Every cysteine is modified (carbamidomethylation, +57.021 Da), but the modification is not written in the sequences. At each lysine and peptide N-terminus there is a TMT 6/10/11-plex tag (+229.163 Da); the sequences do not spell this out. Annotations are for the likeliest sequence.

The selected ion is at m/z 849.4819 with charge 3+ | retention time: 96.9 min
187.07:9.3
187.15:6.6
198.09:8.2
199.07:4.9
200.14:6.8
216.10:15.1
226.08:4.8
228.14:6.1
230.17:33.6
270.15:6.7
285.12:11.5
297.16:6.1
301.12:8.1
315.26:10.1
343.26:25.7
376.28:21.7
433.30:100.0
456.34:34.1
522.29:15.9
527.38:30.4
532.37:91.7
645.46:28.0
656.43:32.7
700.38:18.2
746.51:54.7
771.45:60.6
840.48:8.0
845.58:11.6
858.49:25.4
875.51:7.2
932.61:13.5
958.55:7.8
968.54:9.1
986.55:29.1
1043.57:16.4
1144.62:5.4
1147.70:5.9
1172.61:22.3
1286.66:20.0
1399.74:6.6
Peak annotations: 187.07 -> internal-GE; 198.09 -> internal-SQ-H2O; 200.14 -> internal-NL-CO; 216.10 -> internal-SQ; 228.14 -> internal-NL; 230.17 -> intact tag; 301.12 -> internal-GEN; 315.26 -> a1; 343.26 -> b1; 376.28 -> y1; 433.30 -> y2; 456.34 -> b2; 527.38 -> b3; 532.37 -> y3; 645.46 -> y4; 656.43 -> b4; 746.51 -> y5; 771.45 -> b5; 840.48 -> b6-H2O; 845.58 -> y6; 858.49 -> b6; 932.61 -> y7; 958.55 -> a7; 968.54 -> b7-H2O; 986.55 -> b7; 1043.57 -> b8; 1144.62 -> a9; 1147.70 -> y9; 1172.61 -> b9; 1286.66 -> b10; 1399.74 -> b11
Candidate peptides:
- IIAEDSQGENLSQSVTIVGK, probability 0.99
Theoretical neutral mass: 2545.4005 Da
Precursor mass error: +9.2 ppm
Cleavages seen: 18 of 19
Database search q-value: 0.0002
From protein: NMT1/THI5 like domain protein (Dhaf_2659, B8FW73)
Protein positions: 212-231
Organism: Desulfitobacterium hafniense
Stretches of unproven order: S12-Q13

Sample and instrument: The sample derives from Desulfitobacterium hafniense DCB-2. The proteins were cleaved with trypsin. Fragmentation by HCD; spectra measured on Orbitrap Fusion Lumos.